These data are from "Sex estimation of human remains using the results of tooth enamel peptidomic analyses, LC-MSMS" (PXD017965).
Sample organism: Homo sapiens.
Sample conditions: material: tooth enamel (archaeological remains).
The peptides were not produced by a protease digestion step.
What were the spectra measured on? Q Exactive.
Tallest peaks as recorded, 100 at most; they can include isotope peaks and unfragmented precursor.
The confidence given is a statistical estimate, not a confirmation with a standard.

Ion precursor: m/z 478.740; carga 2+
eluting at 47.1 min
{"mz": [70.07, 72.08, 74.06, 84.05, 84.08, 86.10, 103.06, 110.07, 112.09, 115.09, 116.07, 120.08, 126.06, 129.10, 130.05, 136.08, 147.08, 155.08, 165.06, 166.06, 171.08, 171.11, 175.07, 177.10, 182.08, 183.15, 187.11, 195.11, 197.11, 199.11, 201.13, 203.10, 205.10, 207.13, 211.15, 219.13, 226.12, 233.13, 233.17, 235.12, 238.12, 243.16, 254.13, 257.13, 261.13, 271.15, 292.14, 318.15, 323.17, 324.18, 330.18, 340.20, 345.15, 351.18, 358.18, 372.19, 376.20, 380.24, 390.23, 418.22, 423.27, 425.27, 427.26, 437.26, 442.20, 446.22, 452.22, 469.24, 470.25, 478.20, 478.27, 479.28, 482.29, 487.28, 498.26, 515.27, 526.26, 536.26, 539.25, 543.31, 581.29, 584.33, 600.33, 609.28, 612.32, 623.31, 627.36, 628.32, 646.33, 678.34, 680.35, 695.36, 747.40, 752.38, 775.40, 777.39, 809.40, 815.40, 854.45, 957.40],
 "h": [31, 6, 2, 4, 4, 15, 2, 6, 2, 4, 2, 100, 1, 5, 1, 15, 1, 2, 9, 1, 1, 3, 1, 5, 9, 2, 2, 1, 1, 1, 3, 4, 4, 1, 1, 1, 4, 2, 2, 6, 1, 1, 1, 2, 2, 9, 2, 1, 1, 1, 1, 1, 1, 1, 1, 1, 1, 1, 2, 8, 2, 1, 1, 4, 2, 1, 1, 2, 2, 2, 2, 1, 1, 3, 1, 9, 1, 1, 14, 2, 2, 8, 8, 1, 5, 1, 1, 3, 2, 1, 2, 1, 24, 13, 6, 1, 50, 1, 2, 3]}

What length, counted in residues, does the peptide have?
Residue count: 8.

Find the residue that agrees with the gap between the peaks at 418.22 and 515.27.
The match is proline (P): gap 97.05, residue mass 97.05.

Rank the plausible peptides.
FGGRPPYY
ID confidence: 0.90

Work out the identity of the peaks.
120.08	immonium F
809.40	y7+
70.07	immonium P
747.40	a7+
136.08	immonium Y
539.25	y4+
752.38	y6+
182.08	y1+
515.27	b5+
271.15	internal GGR
418.22	b4+
775.40	b7+
177.10	a2+
205.10	b2+
487.28	a5+
112.09	immonium R-NH3
442.20	y3+
233.13	internal PY-CO
261.13	internal PY
390.23	a4+
195.11	internal PP
695.36	y5+
358.18	internal PPY
345.15	y2+

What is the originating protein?
Enamelin (ENAM, Q9NRM1), residues 208 to 215.

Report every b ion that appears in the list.
b2, b4, b5 and b7.

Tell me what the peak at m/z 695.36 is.
Peak m/z 695.36 -> y5+: the last 5 residues (RPPYY), charge 1+.